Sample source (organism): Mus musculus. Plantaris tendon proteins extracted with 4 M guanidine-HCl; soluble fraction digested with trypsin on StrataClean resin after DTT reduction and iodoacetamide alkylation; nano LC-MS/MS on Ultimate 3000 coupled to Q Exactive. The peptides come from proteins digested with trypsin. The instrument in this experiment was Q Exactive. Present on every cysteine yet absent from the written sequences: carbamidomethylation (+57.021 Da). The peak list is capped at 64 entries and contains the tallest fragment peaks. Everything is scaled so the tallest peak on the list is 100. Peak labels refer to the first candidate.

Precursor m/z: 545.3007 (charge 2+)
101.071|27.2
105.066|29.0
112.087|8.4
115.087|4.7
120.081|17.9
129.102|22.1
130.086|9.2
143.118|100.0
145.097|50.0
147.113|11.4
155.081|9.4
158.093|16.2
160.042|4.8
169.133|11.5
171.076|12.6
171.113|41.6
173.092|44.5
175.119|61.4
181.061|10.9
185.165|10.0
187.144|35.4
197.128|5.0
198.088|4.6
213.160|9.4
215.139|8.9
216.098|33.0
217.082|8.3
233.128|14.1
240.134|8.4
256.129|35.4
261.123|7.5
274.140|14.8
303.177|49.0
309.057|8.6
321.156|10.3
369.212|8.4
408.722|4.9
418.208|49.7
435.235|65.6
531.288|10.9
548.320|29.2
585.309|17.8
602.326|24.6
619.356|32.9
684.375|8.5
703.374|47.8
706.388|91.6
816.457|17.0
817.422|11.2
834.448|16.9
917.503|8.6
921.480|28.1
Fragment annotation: 175.119 y_1 +R; 303.177 y_3 +AG; 418.208 y_4 +D; 531.288 y_5 +L; 602.326 y_6 +A; 703.374 y_7 +T; 816.457 y_8 +I; 917.503 y_9 +T; 173.092 b_2 +TA; 274.140 b_3 +T; 158.093 y_1-NH3; 155.081 b_2-H2O; 256.129 b_3-H2O; 369.212 b_4-H2O; 145.097 a_2; 112.087 immonium R-NH3
Peptide: TATITALDAGR (0.99)
Modified residues: none
Elemental formula: C45H80N14O17
Mass error: +3.9 ppm
Backbone bonds with an ion: 8 of 10
Neutral mass: 1088.587 Da